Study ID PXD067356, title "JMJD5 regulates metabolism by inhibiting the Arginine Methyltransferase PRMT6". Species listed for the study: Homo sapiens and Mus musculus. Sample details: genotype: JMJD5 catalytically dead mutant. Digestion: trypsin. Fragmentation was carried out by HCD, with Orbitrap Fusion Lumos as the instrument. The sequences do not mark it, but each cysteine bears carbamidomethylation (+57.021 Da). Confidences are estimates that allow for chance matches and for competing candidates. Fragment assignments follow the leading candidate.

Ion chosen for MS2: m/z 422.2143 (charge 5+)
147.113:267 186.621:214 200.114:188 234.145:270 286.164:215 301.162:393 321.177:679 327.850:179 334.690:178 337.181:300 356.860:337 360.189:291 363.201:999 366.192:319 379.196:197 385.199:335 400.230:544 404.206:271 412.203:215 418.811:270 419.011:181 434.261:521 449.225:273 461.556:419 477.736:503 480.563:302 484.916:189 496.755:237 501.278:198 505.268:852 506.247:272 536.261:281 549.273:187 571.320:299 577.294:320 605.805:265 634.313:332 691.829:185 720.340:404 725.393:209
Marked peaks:
* 147.113 = y1+
* 234.145 = y2+
* 321.177 = y3+
* 434.261 = y4+
* 571.320 = y5+
* 286.164 = y5++
* 334.690 = y6++
* 725.393 = y7+
* 363.201 = y7++
* 449.225 = y9++
* 477.736 = y10++
* 506.247 = y11++
* 536.261 = y16+++
* 200.114 = b1+
* 301.162 = b2+
* 400.230 = b3+
* 501.278 = b4+
* 505.268 = b8++
* 337.181 = b8+++
* 366.192 = b9+++
* 577.294 = b10++
* 385.199 = b10+++
* 605.805 = b11++
* 404.206 = b11+++
* 634.313 = b12++
* 691.829 = b13++
* 461.556 = b13+++
* 720.340 = b14++
* 480.563 = b14+++
* 412.203 = y8-NH3++
* 496.755 = b8-NH3++
* 418.811 = precursor-NH3^5
* 419.011 = precursor-NH3^5 isotope
ID: (+43.01)-RTVTHRTNSGGGDGPHISSK - probable
Precursor mass error: +1.7 ppm
Share of listed intensity explained: 88%
Cleavages seen: 16 of 19
Protein: RNA-binding protein 33 (RBM33, Q96EV2)
Organism: Homo sapiens
Observed mass: 2106.035 Da
Residues the ladder does not order: H5-N8